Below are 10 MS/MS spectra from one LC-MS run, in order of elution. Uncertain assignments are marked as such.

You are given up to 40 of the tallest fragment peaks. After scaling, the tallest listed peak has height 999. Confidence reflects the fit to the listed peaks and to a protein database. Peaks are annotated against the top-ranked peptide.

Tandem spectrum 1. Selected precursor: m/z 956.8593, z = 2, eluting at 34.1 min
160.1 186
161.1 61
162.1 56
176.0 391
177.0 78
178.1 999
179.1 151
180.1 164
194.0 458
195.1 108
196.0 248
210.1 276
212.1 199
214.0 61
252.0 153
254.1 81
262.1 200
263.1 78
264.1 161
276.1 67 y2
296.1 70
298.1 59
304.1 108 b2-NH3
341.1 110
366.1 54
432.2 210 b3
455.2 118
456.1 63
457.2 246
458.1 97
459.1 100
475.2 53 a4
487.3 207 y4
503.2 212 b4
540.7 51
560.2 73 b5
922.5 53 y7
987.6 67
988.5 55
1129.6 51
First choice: C(cam)C(cam)Q(-nh3)AGC(cam)ATVC(cam)QM(ox)PNEK (0.40)

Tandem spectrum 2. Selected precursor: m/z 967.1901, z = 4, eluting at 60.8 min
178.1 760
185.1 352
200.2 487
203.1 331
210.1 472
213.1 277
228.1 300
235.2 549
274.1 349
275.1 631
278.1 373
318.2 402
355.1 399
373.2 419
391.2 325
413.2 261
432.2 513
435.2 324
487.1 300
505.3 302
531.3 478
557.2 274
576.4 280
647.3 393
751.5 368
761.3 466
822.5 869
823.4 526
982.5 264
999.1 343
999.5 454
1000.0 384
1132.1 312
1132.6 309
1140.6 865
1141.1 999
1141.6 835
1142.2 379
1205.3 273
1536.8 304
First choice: unknown

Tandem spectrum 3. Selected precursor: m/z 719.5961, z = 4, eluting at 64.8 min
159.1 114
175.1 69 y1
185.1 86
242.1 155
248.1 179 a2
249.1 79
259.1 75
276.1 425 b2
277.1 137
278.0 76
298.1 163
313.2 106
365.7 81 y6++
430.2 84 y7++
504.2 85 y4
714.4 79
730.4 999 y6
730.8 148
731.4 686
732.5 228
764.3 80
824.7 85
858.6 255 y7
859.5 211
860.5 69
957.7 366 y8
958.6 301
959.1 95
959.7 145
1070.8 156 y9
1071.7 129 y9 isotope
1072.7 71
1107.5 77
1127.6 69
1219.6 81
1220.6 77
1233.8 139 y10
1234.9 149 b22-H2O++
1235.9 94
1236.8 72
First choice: DC(cam)LQALEDGHDTSSIYLVKPENTNR (0.90)
Mods: carbamidomethylation on C2
Intensity explained: 46%

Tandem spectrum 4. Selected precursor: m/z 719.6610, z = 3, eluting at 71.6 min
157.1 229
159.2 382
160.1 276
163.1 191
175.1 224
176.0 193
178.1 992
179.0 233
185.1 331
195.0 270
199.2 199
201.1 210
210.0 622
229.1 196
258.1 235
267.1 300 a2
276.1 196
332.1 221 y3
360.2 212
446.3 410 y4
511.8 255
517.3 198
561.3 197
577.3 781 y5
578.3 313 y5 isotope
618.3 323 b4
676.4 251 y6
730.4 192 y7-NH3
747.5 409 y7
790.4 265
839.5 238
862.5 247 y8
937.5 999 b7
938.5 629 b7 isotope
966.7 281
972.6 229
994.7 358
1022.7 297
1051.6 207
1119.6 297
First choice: FFEH(cam)FGDLSSADAVMNNAK (0.15); or (cam)-FFEHFGDLSSADAVMNNAK (0.10); or FFE(cam)HFGDLSSADAVMNNAK (0.05)
The site of the modification is ambiguous.

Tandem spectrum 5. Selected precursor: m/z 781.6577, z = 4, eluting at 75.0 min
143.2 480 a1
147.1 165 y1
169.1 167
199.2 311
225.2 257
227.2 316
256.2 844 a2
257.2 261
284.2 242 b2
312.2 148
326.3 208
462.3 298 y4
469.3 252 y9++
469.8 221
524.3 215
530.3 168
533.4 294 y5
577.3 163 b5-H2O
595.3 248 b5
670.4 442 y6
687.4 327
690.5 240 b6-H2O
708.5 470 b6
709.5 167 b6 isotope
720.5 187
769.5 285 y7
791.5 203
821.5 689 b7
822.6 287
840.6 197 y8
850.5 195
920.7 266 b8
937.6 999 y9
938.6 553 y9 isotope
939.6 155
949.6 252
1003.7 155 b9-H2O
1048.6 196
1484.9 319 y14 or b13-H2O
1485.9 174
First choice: (cam)-LLSHSLLVTLAC(cam)HHPSDFTPAVHASLDK (0.25); or LLSH(cam)SLLVTLAC(cam)HHPSDFTPAVHASLDK (0.10)
The site of the modification is ambiguous.

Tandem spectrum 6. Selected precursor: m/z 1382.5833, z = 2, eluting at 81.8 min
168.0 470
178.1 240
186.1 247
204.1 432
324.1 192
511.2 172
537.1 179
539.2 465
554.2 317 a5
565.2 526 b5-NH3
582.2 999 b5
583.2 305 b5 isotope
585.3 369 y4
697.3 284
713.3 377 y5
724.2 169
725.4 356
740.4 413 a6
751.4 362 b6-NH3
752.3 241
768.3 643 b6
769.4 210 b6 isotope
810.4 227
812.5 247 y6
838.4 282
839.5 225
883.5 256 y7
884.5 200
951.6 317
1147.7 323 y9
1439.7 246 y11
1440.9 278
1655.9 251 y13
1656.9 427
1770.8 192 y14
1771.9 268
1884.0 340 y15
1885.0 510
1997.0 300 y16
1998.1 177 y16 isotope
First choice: (carb)-GNDDHWIIDTDYETYAVQYSC(cam)R (0.65)

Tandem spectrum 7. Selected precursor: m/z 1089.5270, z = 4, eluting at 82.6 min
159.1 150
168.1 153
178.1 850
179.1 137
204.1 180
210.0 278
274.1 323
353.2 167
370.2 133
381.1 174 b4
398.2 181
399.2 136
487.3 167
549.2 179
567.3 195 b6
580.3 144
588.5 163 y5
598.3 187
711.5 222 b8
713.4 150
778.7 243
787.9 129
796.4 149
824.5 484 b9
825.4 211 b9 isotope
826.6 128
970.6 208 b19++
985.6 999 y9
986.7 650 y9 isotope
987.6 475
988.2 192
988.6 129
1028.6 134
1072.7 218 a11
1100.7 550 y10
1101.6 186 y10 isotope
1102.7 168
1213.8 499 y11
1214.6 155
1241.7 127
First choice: DAGHSVSGIYLIKPENSNGPMQLWC(cam)E(cam)NSLDPGGWTVIQK (0.10); or DAGHSVSGIYLIKPENSNGPMQLWC(cam)ENSLD(cam)PGGWTVIQK (0.10); or DAGHSVSGIYLIKPE(cam)NSNGPMQLWC(cam)ENSLDPGGWTVIQK (0.10); or DAGHSVSGIYLIKPENSNGPM(cam)QLWC(cam)ENSLDPGGWTVIQK (0.05)
The site of the modification is ambiguous.

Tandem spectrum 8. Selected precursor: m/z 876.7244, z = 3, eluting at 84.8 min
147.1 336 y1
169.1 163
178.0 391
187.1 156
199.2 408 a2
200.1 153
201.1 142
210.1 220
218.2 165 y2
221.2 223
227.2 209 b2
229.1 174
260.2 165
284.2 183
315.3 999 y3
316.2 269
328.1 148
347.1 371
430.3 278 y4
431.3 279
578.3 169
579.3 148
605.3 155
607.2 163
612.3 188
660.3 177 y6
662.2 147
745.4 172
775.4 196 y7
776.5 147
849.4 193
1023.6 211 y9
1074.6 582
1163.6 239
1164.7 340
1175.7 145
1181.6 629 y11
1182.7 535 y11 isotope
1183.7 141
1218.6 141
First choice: LLNNWDVC(cam)ADM(ox)VGTFTDTEDPAK (0.90)
Mods: carbamidomethylation on C8 and oxidation on M11
Intensity explained: 40%

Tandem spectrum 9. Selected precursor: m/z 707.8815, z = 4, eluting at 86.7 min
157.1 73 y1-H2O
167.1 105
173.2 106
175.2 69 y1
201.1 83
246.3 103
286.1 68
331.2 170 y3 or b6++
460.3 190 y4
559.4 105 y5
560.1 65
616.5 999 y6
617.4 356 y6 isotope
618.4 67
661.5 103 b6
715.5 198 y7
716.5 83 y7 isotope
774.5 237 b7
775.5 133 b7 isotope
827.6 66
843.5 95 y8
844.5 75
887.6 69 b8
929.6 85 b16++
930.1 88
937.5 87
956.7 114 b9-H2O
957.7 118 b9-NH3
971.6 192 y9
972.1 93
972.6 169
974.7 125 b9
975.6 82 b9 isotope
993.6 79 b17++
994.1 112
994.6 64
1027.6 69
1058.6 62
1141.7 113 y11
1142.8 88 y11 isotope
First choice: KGIQSFLLSIYNEH(cam)GIQQVGVEVGR (0.50); or KGIQSFLLSIYNE(cam)HGIQQVGVEVGR (0.20)
The site of the modification is ambiguous.

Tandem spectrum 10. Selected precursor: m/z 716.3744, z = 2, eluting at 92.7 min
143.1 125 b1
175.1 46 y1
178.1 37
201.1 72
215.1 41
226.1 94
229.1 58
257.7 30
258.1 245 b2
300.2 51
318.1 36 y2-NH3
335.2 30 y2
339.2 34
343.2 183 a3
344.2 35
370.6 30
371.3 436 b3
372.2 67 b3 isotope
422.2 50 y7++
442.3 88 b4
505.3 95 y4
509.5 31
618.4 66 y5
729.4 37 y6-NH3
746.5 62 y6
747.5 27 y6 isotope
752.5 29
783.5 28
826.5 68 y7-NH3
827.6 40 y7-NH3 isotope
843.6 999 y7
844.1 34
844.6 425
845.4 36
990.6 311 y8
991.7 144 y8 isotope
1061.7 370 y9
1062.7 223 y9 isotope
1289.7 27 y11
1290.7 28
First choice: (carb)-VDIAFPQLGLC(cam)R (0.90)
Mods: carbamylation on the N-terminus and carbamidomethylation on C11
Intensity explained: 78%

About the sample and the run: Digestion of the proteins employed trypsin. Peptide fragmentation: HCD. Low-resolution MS/MS; allow 0.5 m/z on fragment masses.